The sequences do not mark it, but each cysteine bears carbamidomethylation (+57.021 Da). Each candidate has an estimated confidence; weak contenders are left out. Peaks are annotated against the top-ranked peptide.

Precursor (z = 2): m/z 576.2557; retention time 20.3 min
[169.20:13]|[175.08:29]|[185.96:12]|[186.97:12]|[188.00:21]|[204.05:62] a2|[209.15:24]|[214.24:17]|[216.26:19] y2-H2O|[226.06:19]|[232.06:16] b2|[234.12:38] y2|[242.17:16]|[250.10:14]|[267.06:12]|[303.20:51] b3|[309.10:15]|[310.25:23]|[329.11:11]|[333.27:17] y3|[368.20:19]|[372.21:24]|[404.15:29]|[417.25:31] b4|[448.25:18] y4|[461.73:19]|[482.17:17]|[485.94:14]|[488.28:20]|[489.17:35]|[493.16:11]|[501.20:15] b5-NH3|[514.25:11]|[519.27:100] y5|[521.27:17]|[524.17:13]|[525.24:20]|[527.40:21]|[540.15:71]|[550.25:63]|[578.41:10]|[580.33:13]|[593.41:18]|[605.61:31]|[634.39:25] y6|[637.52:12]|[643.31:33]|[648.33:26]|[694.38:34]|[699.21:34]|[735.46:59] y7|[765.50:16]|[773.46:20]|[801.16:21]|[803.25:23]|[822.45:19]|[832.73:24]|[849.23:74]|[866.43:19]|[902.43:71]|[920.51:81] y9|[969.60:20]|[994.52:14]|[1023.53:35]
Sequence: CAANTDADVSK
Estimated probability: 99%
PTMs: only the fixed ones
Elemental formula: C44H74N14O20S
Calculated mass: 1150.4925 Da
Mass error: +3.8 ppm
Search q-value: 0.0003
Source protein: Dihydrolipoyl dehydrogenase (CGC20_35035, A0A3Q8ITM5)
Residues: 218-228

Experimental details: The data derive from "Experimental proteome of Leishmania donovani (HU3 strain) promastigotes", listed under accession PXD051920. Species: Leishmania donovani. Digested with trypsin. Measured on LTQ Orbitrap Velos. MS2 resolution: low (0.5 m/z tolerance).